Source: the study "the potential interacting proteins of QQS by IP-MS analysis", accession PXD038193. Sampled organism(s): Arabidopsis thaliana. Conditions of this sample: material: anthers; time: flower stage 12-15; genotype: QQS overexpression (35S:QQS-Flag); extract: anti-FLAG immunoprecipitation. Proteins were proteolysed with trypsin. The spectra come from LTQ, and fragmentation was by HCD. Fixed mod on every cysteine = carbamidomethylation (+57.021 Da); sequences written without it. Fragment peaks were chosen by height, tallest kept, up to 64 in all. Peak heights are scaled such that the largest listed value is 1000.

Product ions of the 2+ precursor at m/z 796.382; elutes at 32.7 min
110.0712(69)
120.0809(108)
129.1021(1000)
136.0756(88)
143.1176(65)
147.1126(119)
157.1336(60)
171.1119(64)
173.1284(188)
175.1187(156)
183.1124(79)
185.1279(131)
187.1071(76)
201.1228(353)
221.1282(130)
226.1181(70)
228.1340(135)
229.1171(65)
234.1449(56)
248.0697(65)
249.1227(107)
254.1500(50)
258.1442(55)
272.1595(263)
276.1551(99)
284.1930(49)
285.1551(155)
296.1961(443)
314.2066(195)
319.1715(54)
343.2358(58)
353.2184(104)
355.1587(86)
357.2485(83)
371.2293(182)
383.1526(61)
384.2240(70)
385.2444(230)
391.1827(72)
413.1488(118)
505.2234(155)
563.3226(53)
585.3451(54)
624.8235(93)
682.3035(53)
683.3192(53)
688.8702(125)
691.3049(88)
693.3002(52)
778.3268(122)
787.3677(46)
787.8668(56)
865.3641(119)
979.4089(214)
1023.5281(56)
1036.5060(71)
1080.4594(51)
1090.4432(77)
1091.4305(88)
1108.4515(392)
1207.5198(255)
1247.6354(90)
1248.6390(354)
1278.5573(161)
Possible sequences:
- ISLAVENSSWNDEK (confidence 99%)
Formula: C68H106N18O26
Theoretical neutral mass: 1590.7526 Da
Intensity explained: 64%
Backbone bonds with an ion: 11 of 13
Observed mass: 1590.749 Da
Peptide ends: one end was not made by the enzyme
Residues the ladder does not order: I1-S2
Identified fragments:
* 147.1126 = y1+
* 276.1551 = y2+
* 391.1827 = y3+
* 505.2234 = y4+
* 691.3049 = y5+
* 865.3641 = y7+
* 979.4089 = y8+
* 1108.4515 = y9+
* 1207.5198 = y10+
* 1278.5573 = y11+
* 201.1228 = b2+
* 314.2066 = b3+
* 385.2444 = b4+
* 129.1021 = y1-H2O+
* 258.1442 = y2-H2O+
* 1090.4432 = y9-H2O+
* 1091.4305 = y9-NH3+
* 183.1124 = b2-H2O+
* 296.1961 = b3-H2O+
* 173.1284 = a2+
* 357.2485 = a4+
* 787.8668 = precursor-NH3++
* 143.1176 = int(AV-CO)
* 157.1336 = int(LA-CO)
* 171.1119 = int(AV)
* 185.1279 = int(LA)
* 229.1171 = int(VE)
* 254.1500 = int(SLA-H2O)
* 272.1595 = int(SLA)
* 371.2293 = int(SLAV)